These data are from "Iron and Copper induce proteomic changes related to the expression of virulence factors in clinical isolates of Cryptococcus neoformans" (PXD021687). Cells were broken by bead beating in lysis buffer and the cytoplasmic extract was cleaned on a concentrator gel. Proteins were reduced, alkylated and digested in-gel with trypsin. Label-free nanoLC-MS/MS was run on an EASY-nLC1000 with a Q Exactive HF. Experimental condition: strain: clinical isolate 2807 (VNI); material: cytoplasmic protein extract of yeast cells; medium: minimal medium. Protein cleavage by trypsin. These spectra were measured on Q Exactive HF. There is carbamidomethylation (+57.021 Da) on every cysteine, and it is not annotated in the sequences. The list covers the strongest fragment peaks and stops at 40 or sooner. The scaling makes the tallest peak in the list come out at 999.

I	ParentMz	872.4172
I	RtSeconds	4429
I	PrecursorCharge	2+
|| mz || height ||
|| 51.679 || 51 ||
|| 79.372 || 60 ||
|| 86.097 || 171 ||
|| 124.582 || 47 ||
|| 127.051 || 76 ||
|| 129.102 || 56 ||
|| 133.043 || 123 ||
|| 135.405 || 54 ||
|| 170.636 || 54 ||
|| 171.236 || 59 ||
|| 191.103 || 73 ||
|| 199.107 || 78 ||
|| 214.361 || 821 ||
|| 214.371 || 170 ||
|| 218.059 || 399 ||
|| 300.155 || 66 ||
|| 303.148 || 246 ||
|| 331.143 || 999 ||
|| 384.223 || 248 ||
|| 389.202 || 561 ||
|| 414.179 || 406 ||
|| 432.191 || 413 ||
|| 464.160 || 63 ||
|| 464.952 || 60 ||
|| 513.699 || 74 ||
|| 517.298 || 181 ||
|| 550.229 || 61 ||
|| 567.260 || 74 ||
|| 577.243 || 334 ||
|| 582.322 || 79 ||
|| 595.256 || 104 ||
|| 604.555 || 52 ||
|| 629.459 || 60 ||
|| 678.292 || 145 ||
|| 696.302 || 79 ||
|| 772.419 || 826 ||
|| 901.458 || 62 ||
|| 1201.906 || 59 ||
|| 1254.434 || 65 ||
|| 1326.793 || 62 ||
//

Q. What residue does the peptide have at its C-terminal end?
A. That is alanine (A).

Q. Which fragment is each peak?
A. 86.097 (imm. L/I) | 133.043 (a1) | 191.103 (y2) | 199.107 (internal-PT) | 218.059 (b2) | 300.155 (internal-PTT) | 303.148 (a3) | 331.143 (b3) | 384.223 (internal-PGTK) | 389.202 (y4) | 414.179 (b4-H2O) | 432.191 (b4) | 517.298 (y5) | 567.260 (a5) | 577.243 (b5-H2O) | 582.322 (internal-PGTKPT) | 595.256 (b5) | 678.292 (b6-H2O) | 696.302 (b6) | 772.419 (y8) | 901.458 (y9)

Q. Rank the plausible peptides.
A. {"CGLTYTFEPGTKPTTA": "99%"}

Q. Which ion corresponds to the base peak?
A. Peak m/z 331.143 -> b3: the first 3 residues (CGL), charge 1+.